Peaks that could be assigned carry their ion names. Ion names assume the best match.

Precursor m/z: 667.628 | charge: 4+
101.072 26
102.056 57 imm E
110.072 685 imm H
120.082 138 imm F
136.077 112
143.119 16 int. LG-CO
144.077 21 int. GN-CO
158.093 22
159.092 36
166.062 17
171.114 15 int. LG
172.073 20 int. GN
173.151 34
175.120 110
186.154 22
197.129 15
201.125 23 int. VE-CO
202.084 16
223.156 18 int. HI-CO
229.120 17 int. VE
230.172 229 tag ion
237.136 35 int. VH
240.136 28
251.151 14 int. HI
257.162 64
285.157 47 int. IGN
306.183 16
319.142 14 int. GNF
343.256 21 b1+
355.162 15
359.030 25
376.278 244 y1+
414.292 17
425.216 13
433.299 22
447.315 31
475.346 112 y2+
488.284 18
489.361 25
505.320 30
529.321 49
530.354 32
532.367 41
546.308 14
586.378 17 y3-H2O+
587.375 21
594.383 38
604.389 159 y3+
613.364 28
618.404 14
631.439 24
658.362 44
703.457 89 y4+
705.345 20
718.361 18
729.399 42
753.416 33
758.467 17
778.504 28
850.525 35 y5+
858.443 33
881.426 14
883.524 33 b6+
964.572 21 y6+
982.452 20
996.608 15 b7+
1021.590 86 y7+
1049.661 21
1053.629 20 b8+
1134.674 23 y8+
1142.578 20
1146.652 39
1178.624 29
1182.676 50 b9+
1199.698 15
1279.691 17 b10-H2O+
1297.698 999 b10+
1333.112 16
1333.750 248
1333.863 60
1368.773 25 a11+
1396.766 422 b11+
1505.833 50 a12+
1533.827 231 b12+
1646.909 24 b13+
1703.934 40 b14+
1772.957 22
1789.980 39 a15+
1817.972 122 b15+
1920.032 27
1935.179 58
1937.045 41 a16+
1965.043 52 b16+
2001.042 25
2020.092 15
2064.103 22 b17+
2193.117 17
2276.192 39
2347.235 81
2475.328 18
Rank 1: (+229.16)-LRPGTELGEDVHIGNFVEVK(+229.16) - 99%
Mods: a TMT 6/10/11-plex tag on the N-terminus and a TMT 6/10/11-plex tag on K20
Molecular formula: C114[13C]8H197N29[15N]2O35
Calculated monoisotopic mass: 2666.4797 Da
Bonds covered: 15 of 19
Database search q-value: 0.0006
Organism: Cupriavidus necator
Measured neutral mass: 2666.483 Da
Residues whose order the peaks leave open: R2-E6

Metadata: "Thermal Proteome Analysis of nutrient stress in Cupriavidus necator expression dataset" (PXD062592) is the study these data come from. Sample from Cupriavidus necator H16. Recorded for this sample: strain: H16; material: cells. The peptides result from digestion with trypsin. Tandem mass spectra were obtained on Q Exactive. Peaks come from MaxQuant's processed lists, in which most multiply charged fragments are given as 1+.